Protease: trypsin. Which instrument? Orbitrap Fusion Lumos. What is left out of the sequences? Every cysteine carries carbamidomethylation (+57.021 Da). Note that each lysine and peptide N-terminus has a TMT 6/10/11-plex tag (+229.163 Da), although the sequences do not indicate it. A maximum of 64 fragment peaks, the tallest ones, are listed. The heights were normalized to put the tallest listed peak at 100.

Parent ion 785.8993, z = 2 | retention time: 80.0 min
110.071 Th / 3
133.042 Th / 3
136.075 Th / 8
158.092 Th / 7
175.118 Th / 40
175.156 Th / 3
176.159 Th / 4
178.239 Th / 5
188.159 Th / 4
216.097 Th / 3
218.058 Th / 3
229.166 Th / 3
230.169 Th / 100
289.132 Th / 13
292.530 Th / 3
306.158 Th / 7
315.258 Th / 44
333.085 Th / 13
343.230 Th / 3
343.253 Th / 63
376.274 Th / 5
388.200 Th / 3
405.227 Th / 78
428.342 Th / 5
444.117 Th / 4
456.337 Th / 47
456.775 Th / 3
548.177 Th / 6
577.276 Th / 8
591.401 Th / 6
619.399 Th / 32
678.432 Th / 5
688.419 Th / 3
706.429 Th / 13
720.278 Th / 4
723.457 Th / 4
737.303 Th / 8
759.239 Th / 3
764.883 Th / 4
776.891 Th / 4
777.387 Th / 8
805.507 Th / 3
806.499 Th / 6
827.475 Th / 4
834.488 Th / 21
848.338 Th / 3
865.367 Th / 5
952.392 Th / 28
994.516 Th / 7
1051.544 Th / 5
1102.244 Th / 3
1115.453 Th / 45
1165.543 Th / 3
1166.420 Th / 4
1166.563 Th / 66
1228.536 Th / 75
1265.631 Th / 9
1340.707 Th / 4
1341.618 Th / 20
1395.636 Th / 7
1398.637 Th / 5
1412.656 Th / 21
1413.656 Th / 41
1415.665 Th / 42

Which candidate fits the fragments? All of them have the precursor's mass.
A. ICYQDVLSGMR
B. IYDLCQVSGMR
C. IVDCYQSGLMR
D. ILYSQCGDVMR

D. Series b and y, matched ions: 6 for A, 5 for B, 5 for C and 18 for D.

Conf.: 99%
Ions assigned: 230.169 [intact tag] | 405.227 [y(3)] | 1228.536 [y(10)] | 1166.563 [b(8)] | 343.253 [b(1)] | 456.337 [b(2)] | 1115.453 [y(9)] | 315.258 [a(1)] | 175.118 [y(1)] | 619.399 [b(3)] | 952.392 [y(8)] | 834.488 [b(5)] | 289.132 [y(2)-NH3] | 706.429 [b(4)] | 333.085 [internal CGD] | 1265.631 [b(9)] | 136.075 [immonium Y] | 577.276 [y(5)] | 777.387 [parent-NH3++] | 737.303 [y(6)] | 994.516 [b(6)] | 158.092 [y(1)-NH3] | 306.158 [y(2)] | 806.499 [a(5)] | 591.401 [a(3)] | 678.432 [a(4)] | 1051.544 [b(7)] | 428.342 [a(2)] | 865.367 [y(7)] | 720.278 [y(6)-NH3] | 776.891 [parent-H2O++] | 388.200 [y(3)-NH3] | 848.338 [y(7)-NH3] | 688.419 [b(4)-H2O] | 133.042 [immonium C(cam)] | 216.097 [internal SQ] | 218.058 [internal CG]